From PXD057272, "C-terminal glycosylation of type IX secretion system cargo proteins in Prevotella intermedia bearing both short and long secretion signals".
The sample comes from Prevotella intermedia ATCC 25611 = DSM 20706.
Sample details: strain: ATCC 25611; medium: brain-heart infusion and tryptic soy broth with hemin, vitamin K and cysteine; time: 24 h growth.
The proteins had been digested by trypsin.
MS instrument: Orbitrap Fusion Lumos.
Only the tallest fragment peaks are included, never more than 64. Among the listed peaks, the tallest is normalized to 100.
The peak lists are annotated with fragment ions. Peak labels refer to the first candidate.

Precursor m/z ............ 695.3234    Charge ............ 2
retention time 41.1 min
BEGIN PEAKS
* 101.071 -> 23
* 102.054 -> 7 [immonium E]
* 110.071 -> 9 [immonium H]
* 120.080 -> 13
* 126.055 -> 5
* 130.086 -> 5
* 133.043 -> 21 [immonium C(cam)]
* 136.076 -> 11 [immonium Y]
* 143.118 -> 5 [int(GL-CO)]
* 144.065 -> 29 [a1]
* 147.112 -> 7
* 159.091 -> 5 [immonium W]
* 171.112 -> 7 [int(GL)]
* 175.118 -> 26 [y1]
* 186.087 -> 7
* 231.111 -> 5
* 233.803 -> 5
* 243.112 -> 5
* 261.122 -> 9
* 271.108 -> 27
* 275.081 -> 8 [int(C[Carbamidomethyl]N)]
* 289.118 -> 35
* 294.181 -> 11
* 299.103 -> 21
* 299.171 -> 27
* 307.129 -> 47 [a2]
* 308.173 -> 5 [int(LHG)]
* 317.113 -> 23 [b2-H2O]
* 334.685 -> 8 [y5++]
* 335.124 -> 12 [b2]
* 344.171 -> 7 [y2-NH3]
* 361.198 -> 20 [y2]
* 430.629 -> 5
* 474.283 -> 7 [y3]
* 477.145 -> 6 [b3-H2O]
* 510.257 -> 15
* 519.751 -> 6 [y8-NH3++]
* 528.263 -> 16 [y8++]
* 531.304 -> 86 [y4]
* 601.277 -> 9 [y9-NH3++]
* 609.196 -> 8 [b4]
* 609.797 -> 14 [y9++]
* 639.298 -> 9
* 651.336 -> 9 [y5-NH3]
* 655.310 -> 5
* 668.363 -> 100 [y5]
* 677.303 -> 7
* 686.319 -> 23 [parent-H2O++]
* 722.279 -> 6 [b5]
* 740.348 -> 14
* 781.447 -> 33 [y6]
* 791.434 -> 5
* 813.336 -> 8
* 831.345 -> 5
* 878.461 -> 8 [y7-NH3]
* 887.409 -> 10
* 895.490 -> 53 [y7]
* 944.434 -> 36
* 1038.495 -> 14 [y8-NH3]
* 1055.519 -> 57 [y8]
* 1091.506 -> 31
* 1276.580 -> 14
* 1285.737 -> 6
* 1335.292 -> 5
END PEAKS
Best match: [Acetyl]-EYC[Carbamidomethyl]NLHGLWR
Confidence: 0.85
Other contenders: none found
PTMs: acetylation on the N-terminus and carbamidomethylation on C3; Bond coverage: 9 of 9; Precursor neutral mass: 1388.632 Da; Order not shown by the fragments: none